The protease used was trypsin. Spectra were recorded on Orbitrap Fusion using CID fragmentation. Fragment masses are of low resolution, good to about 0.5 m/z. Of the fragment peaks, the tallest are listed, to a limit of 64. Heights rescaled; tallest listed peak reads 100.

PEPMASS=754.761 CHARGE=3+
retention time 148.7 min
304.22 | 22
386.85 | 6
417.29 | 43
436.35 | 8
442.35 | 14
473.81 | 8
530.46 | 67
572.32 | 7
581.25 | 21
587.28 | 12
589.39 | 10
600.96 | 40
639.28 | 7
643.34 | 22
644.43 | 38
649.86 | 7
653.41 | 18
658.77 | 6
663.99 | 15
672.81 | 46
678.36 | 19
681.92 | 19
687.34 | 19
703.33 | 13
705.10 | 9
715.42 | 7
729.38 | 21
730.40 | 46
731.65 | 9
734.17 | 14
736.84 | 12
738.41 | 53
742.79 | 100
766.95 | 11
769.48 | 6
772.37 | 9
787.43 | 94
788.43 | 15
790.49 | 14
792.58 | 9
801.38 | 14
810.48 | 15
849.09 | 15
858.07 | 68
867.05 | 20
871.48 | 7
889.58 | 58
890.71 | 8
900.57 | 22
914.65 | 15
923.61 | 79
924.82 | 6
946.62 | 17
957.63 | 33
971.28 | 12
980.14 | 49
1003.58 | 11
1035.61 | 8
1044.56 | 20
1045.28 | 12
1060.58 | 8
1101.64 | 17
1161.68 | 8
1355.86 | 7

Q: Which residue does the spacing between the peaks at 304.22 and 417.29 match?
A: The observed gap, 113.07, agrees with the residue mass of leucine or isoleucine (L/I), 113.08.

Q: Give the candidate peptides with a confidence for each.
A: (+229.16)-LVFNSVGGGTGSGLGSLLLER (99%)

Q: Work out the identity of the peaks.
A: y2 at 304.22 | y3 at 417.29 | b2 at 442.35 | b7^2 at 473.81 | y4 at 530.46 | b10^2 at 581.25 | b3 at 589.39 | b11-H2O^2 at 600.96 | y5 at 643.34 | b12-H2O^2 at 644.43 | y14-H2O^2 at 649.86 | b12^2 at 653.41 | y14^2 at 658.77 | b13-H2O^2 at 672.81 | y15-H2O^2 at 678.36 | b13^2 at 681.92 | y15^2 at 687.34 | b4 at 703.33 | y6 at 730.40 | y16^2 at 736.84 | b14^2 at 738.41 | b15^2 at 766.95 | y7-H2O at 769.48 | y7 at 787.43 | y7 M+1 at 788.43 | b5 at 790.49 | b16^2 at 810.48 | b17-H2O^2 at 858.07 | b17^2 at 867.05 | b6-H2O at 871.48 | b6 at 889.58 | b6 M+1 at 890.71 | y8 at 900.57 | b18-H2O^2 at 914.65 | b18^2 at 923.61 | b7 at 946.62 | y9 at 957.63 | b19-H2O^2 at 971.28 | b19^2 at 980.14 | b8 at 1003.58 | b20-H2O^2 at 1035.61 | y10 or b20^2 at 1044.56 | b9 at 1060.58 | y11 at 1101.64 | b10 at 1161.68 | y15-H2O at 1355.86

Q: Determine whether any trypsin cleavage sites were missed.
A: The peptide contains none.